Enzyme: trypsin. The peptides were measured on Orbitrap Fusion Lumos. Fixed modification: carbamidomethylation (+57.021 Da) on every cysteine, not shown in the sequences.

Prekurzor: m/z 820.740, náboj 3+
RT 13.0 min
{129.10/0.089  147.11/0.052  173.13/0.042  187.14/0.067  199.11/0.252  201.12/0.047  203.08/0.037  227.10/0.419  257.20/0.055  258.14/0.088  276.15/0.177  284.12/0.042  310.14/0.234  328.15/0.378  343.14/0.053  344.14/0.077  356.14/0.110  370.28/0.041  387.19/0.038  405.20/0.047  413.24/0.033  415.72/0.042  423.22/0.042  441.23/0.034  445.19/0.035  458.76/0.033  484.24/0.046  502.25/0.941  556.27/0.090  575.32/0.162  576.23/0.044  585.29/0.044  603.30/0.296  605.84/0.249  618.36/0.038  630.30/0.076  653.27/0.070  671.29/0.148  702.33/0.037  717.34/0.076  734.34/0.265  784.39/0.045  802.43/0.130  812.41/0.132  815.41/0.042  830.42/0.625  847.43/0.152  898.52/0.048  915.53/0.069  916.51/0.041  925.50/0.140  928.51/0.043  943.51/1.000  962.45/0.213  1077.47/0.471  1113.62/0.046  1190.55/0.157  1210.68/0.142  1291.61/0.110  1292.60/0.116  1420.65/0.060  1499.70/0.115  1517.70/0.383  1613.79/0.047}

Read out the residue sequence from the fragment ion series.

With a charge of 3+, the precursor at m/z 820.740 amounts to 2459.198 Da as a neutral molecule.

y-ion ladder, read starting at the C-terminus, from H2O plus a proton (19.018):
y1 147.11: +128.09 = K
y2 276.15: +129.04 = E
y3 405.20: +129.05 = E
y4 502.25: +97.05 = P
y5 603.30: +101.05 = T
y6 734.34: +131.04 = M
y7 847.43: +113.09 = L/I
y8 962.45: +115.02 = D
y9 1077.47: +115.02 = D
y10 1190.55: +113.08 = L/I
y11 1291.61: +101.06 = T
y12 1420.65: +129.04 = E
y13 1517.70: +97.05 = P
MH+ minus the last y ion: 942.51 = residues left unassigned

b ions, from the N-terminus, starting at a proton (1.007):
b2 257.20: +256.19 = a gap consistent with K + K
b? 630.30: +373.10 = residues left unassigned
b? 717.34: +87.04 = S
b? 830.42: +113.08 = L/I
b? 943.51: +113.09 = L/I
b? 1613.79: +670.28 = residues left unassigned

Reading, N- to C-terminus: [gap 256.19][gap 373.10]SLLPETLDDLMTPEEK (unresolved stretches are given as masses). I and L are not distinguished.

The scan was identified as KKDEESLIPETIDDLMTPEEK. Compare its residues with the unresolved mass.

KK weighs 256.190, for the gap of 256.19.
DEE weighs 373.112, for the gap of 373.10.
Total: 2459.199 Da calculated, 2459.198 Da from the precursor.

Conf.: 99%
Fragment annotation: 147.11 -> y1, 276.15 -> y2, 405.20 -> y3, 502.25 -> y4, 603.30 -> y5, 734.34 -> y6, 847.43 -> y7, 962.45 -> y8, 1077.47 -> y9, 1190.55 -> y10, 1291.61 -> y11, 1420.65 -> y12, 1517.70 -> y13, 257.20 -> b2, 129.10 -> b2^2, 630.30 -> b5, 717.34 -> b6, 830.42 -> b7, 415.72 -> b7^2, 943.51 -> b8, 1613.79 -> b14, 258.14 -> y2-H2O, 387.19 -> y3-H2O, 585.29 -> y5-H2O, 1499.70 -> y13-H2O, 484.24 -> b4-NH3, 812.41 -> b7-H2O, 925.50 -> b8-H2O, 802.43 -> a7, 173.13 -> int. SL-CO, 199.11 -> int. TP, 201.12 -> int. SL, 227.10 -> int. PE, 310.14 -> int. PET-H2O, 328.15 -> int. PET, 344.14 -> int. IDD, 356.14 -> int. PEE, 441.23 -> int. IPET, 445.19 -> int. TIDD, 671.29 -> int. PETIDD